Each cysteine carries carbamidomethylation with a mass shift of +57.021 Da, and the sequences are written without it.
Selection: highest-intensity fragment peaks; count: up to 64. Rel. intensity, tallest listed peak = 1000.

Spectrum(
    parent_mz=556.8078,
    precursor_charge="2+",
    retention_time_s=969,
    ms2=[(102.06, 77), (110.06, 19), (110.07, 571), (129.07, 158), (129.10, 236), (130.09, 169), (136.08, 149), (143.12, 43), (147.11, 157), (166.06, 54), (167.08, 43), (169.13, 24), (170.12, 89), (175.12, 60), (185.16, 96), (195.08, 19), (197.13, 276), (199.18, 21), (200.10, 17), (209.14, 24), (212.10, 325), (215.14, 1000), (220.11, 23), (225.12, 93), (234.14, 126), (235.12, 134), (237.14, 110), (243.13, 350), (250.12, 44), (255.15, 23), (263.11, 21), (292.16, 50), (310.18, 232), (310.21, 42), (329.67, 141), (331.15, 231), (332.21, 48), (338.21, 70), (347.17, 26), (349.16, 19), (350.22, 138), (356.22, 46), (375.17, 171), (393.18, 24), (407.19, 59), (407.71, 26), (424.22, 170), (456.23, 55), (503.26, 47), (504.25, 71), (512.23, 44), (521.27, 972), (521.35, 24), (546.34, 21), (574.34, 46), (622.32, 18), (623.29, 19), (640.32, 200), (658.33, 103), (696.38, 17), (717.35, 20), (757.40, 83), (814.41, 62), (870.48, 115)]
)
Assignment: EIIVHPNYK (very high, 99%)
PTMs: none | Chemical formula: C52H81N13O14 | Calculated mass: 1111.6026 Da | Bond coverage: 7 of 8 | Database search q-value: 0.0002 | Measured neutral mass: 1111.601 Da | Order not fixed by the main ion series: E1-I2
Ions assigned: 215.14 = a2 | 521.27 = y4 | 110.07 = imm(H) | 243.13 = b2 | 212.10 = PN internal | 129.10 = y1-H2O | 310.18 = y2 | 375.17 = PNY internal | 424.22 = y3 | 130.09 = y1-NH3 | 147.11 = y1 | 136.08 = imm(Y) | 329.67 = y5 2+ | 350.22 = IVH internal | 235.12 = HP internal | 870.48 = y7 | 237.14 = VH internal | 658.33 = y5 | 225.12 = b2-H2O | 757.40 = y6 | 102.06 = a1 | 504.25 = y4-NH3 | 338.21 = b3-H2O | 407.19 = y3-NH3 | 292.16 = y2-H2O | 503.26 = y4-H2O | 356.22 = b3 | 574.34 = b5-H2O | 512.23 = HPNY internal | 209.14 = VH-CO internal | 349.16 = HPN internal

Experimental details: Protein cleavage by trypsin. Instrument: Q Exactive (fragmentation by HCD).